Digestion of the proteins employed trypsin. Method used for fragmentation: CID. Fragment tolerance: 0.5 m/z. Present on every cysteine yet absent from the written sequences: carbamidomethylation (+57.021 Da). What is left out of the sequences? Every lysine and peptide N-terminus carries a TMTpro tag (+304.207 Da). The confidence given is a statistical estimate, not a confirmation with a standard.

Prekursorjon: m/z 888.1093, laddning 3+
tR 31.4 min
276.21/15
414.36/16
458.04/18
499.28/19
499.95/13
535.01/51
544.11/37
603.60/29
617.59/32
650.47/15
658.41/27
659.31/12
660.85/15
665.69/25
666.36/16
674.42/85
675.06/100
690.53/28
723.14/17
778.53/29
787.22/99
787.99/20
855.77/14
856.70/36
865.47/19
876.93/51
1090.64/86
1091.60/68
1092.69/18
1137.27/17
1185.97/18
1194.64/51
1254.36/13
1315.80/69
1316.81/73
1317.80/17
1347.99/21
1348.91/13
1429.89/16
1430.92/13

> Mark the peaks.
y(2) +TR 276.21
y(5) +MQD 650.47
y(6) +Q 778.53
y(7) +S 865.47
y(9) +PQ 1090.64
y(11) +PQ 1315.80
y(11)²⁺ 658.41
y(12) +N 1429.89
b(4) 690.53
b(5)²⁺ +H 414.36
b(6)²⁺ +S 458.04
b(8)²⁺ +TA 544.11
b(9)²⁺ +F 617.59
b(10) +N 1347.99
b(10)²⁺ 674.42
b(11)²⁺ +P 723.14
b(12)²⁺ +Q 787.22
b(10)-H2O²⁺ 665.69
y(9) 13C 1091.60
b(10) 13C 1348.91
y(12) 13C 1430.92

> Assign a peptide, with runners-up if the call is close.
  ASLNHSTAFNPQPQSQMQDTR - 99%

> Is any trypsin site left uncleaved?
Zero missed sites.

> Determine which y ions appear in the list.
y2, y5, y6, y7, y9, y11 and y12.

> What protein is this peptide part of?
Runt-related transcription factor 1 (RUNX1, Q01196), residues 224 to 244.

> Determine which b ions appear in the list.
b4, b5, b6, b8, b9, b10, b11 and b12.